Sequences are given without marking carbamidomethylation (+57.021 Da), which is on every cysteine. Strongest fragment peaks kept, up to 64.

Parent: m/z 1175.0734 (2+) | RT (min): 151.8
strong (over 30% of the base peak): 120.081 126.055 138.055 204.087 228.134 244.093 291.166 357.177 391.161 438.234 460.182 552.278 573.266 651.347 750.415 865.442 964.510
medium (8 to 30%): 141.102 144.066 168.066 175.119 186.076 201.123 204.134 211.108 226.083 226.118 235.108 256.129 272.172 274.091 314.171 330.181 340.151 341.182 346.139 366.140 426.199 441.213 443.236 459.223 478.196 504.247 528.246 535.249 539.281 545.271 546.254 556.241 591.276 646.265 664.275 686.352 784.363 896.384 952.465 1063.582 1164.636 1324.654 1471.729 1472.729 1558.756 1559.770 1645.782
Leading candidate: no reliable match

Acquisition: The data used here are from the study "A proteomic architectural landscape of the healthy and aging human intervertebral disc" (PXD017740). Organism of origin: Homo sapiens. Sample conditions: material: intervertebral disc; extract: 4M guanidine hydrochloride extract, tryptic peptides; fraction: high pH reversed-phase fraction 2. The proteins were cleaved with trypsin. The peptide ions were fragmented by HCD; the mass spectrometer was Orbitrap Fusion Lumos.